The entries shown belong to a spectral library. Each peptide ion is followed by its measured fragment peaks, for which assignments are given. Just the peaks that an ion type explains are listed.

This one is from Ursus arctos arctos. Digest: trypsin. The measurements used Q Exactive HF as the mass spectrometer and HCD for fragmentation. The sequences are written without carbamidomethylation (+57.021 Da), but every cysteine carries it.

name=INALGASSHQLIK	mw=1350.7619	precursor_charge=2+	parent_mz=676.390
{110.07, 10%} (H immonium)
{129.10, 18%} (y1-H2O)
{130.09, 9%} (y1-NH3)
{147.11, 19%} (y1)
{158.09, 8%} (NA-CO internal)
{186.09, 12%} (NA internal)
{200.14, 6%} (a2)
{211.11, 8%} (b2-NH3)
{225.10, 17%} (SH internal)
{228.13, 88%} (b2)
{260.20, 7%} (y2)
{299.17, 100%} (b3)
{440.19, 7%} (SSHQ internal)
{470.77, 8%} (y9++)
{501.34, 10%} (y4)
{527.31, 7%} (y10++)
{562.83, 9%} (y11++)
{638.40, 9%} (y5)
{725.43, 10%} (y6)
{812.46, 25%} (y7)
{883.50, 16%} (y8)
{940.52, 97%} (y9)
{1053.61, 27%} (y10)
{1092.58, 8%} (b11)
{1124.64, 23%} (y11)
//
Confidence in the match: 99%

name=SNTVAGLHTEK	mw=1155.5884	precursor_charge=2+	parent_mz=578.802
{84.05, 6%} (E-H2O immonium)
{84.08, 10%} (K-NH3 immonium)
{110.07, 23%} (H immonium)
{129.10, 12%} (y1-H2O)
{130.09, 7%} (y1-NH3)
{147.11, 10%} (y1)
{173.13, 16%} (TV-CO internal)
{183.11, 6%} (TV-H2O internal)
{185.06, 12%} (b2-NH3)
{201.12, 6%} (TV internal)
{202.08, 60%} (b2)
{239.11, 7%} (HT internal)
{285.12, 45%} (b3-H2O)
{303.13, 37%} (b3)
{308.17, 6%} (GLH internal)
{377.20, 15%} (y3)
{379.21, 10%} (AGLH internal)
{384.19, 14%} (b4-H2O)
{469.26, 5%} (y9-H2O++)
{496.25, 11%} (y4-H2O)
{514.26, 22%} (y4)
{684.37, 40%} (y6)
{737.39, 18%} (y7-H2O)
{755.41, 100%} (y7)
{854.47, 30%} (y8)
{955.52, 21%} (y9)
//
Confidence in the match: 99%